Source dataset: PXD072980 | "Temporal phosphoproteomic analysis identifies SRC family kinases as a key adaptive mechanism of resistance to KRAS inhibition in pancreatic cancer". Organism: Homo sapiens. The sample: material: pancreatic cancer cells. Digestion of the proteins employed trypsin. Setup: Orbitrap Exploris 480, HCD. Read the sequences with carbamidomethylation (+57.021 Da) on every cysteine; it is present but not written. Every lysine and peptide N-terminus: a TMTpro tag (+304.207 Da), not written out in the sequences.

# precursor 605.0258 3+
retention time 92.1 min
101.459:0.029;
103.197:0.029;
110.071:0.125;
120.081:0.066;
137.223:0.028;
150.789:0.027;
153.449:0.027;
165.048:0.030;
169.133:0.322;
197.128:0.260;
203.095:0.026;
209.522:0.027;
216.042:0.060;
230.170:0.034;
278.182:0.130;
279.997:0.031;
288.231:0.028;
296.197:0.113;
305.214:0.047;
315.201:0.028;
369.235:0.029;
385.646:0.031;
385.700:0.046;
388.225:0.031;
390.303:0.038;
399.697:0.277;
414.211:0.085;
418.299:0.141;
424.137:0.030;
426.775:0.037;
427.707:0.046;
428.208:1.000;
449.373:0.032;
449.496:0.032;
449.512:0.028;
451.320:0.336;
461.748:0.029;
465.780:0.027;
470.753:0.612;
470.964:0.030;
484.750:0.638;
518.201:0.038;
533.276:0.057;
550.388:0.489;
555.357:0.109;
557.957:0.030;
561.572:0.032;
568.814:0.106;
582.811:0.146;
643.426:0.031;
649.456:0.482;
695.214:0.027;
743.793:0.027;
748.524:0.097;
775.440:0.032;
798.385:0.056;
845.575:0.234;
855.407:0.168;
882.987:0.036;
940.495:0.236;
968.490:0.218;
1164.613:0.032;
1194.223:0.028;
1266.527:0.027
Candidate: LHY[Phospho]GLPVVVK - 0.99
Share of listed intensity explained: 75%
Bonds covered: 9 of 9
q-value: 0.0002
Explained peaks: 428.208 is b4^2+; 484.750 is b5^2+; 550.388 is y2; 649.456 is y3; 451.320 is y1; 169.133 is internal PV-28; 399.697 is b3^2+; 197.128 is internal PV; 940.495 is a5; 845.575 is y5; 968.490 is b5; 855.407 is b4; 582.811 is b7^2+; 418.299 is b1; 278.182 is b2^2+; 110.071 is imm H; 296.197 is internal PVV; 555.357 is b2; 748.524 is y4; 216.042 is imm Y(ph); 533.276 is b6^2+; 798.385 is b3; 305.214 is intact tag; 390.303 is a1; 1164.613 is b7